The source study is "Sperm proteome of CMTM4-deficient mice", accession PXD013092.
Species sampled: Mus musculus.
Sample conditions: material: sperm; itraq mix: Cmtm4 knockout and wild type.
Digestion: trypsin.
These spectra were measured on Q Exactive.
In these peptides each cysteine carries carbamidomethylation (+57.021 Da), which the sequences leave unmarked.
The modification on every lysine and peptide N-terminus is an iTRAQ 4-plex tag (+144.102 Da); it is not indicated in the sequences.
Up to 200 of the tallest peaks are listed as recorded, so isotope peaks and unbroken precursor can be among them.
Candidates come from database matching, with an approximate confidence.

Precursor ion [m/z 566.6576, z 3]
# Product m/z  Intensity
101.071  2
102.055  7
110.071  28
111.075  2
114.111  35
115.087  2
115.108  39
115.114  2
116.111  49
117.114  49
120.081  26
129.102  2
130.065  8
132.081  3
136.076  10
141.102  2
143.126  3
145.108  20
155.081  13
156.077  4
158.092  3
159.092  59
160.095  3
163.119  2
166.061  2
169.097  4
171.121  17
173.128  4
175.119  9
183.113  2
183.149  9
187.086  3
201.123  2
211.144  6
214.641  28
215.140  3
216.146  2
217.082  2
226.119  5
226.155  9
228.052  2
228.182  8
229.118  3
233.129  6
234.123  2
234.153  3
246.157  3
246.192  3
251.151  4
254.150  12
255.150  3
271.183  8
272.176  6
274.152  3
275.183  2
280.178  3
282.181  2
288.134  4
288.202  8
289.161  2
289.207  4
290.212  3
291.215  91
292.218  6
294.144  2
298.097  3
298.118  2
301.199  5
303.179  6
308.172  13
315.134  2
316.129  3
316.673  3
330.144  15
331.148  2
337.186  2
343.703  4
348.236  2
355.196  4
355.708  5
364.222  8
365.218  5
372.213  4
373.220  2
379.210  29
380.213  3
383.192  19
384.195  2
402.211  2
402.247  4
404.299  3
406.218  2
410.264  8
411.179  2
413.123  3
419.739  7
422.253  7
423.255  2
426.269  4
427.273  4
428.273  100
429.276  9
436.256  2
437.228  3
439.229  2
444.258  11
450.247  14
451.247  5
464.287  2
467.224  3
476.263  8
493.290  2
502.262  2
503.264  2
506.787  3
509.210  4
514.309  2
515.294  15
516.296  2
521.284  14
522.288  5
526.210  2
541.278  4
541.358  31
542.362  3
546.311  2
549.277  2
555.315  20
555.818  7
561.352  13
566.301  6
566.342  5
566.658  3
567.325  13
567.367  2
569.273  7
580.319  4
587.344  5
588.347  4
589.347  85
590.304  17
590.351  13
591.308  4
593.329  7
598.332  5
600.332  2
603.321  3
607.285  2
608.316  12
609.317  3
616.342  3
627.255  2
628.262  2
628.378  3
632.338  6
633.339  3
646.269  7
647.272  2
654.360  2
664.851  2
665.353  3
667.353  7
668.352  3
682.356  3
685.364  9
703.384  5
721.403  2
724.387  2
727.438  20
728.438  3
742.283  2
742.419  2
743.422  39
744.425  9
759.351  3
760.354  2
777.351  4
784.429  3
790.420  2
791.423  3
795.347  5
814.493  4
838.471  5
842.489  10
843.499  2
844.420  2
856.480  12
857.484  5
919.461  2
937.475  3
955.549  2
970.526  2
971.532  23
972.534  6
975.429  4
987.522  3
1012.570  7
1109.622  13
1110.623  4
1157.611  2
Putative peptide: YAPLPGVEWIHK (near certain)
Calculated mass: 1696.9544 Da
Intensity explained: 67%
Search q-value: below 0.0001
Order not shown by the fragments: none
Peak annotations:
  428.273 y2
  291.215 y1
  589.347 b4
  159.092 Imm-W
  117.114 reporter ion
  116.111 reporter ion
  115.108 reporter ion
  743.422 b6
  114.111 reporter ion
  541.358 y3
  379.210 b2
  214.641 y2++
  110.071 Imm-H
  971.532 b8
  727.438 y4
  555.315 y8++
  145.108 cleaved tag
  383.192 int. PGVE
  155.081 int. PG
  1109.622 y8
  590.351 b4 13C
  308.172 b1
  561.352 a4
  254.150 int. PGV
  856.480 y5
  842.489 b7
  136.076 Imm-Y
  429.276 y2 13C
  744.425 b6 13C
  183.149 int. PL-CO
  271.183 y3++
  476.263 b3
  364.222 y4++
  410.264 y2-H2O
  1012.570 y7
  102.055 Imm-E
  419.739 y5-H2O++
  569.273 int. PGVEW
  555.818 y8++ 13C
  593.329 int. PLPGVE
  292.218 y1 13C
  972.534 b8 13C
  211.144 int. PL
  365.218 int. PLPG
  355.708 y4-NH3++
  857.484 y5 13C
  838.471 y5-H2O
  169.097 int. AP
  1110.623 y8 13C
  251.151 int. IH
  288.134 int. EW-CO
  814.493 a7
  542.362 y3 13C
  728.438 y4 13C
  215.140 y2++ 13C
  160.095 Imm-W 13C
  506.787 y7++
  316.129 int. EW
  566.658 prec+++
  380.213 b2 13C
  437.228 int. WIH
  280.178 a1
  229.118 int. VE
  682.356 int. PGVEWI
  298.118 int. EW-H2O
  384.195 int. PGVE 13C
  141.102 int. AP-CO
  955.549 y6
  115.114 reporter ion
  282.181 int. APL
  201.123 int. VE-CO
  546.311 y8-H2O++
  464.287 int. PLPGV
  1157.611 b9
  111.075 Imm-H 13C
  843.499 b7 13C